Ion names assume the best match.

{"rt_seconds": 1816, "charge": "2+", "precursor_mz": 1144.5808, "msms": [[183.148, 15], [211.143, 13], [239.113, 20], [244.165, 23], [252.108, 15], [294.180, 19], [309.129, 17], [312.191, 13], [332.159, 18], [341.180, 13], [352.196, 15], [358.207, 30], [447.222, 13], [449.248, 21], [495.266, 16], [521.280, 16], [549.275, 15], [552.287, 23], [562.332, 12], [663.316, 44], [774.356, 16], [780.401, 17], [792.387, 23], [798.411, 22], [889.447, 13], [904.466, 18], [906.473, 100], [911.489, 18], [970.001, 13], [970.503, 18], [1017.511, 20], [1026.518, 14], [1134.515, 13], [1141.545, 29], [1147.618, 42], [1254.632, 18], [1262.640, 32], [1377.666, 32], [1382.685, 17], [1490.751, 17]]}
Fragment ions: 244.165: y2+ +PK, 358.207: y3+ +N, 495.266: y4+ +H, 552.287: y5+ +G, 906.473: y9+, 1147.618: y11+ +IQ, 1262.640: y12+ +N(deam), 1377.666: y13+ +D, 1490.751: y14+ +I, 970.001: y18++, 447.222: b4+, 798.411: b7+ +ITH, 911.489: b8+ +I, 1026.518: b9+ +D, 1141.545: b10+ +N(deam), 1254.632: b11+ +I, 1382.685: b12+ +Q, 341.180: y3-NH3+, 889.447: y9-NH3+, 1017.511: y10-NH3+, 332.159: b3-H2O+, 780.401: b7-H2O+, 183.148: int PI-CO, 211.143: int PI, 239.113: int TH, 252.108: int HN, 294.180: int PIT-H2O, 309.129: int GHN, 312.191: int PIT, 352.196: int ITH, 449.248: int PITH, 549.275: int PGSIGH, 562.332: int PITHI, 970.503: y18++ M+1
Peptide: VSYPITHIDN(deam)IQPGSIGHNPK, 99%
Mass error: -5.5 ppm; Matched intensity: 85%; Bonds covered: 12 of 20; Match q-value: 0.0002; Taxon: Flavobacterium johnsoniae; Observed mass: 2287.147 Da

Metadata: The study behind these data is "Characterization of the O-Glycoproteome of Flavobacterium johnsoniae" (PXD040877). Sample organism: Flavobacterium johnsoniae UW101. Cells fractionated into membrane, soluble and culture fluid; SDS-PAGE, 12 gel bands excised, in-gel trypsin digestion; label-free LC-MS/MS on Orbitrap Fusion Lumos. Sample details: strain: UW101; material: soluble fraction; extract: SDS-PAGE gel bands, trypsin digest. The digesting enzyme was trypsin. Instrument: Orbitrap Fusion Lumos.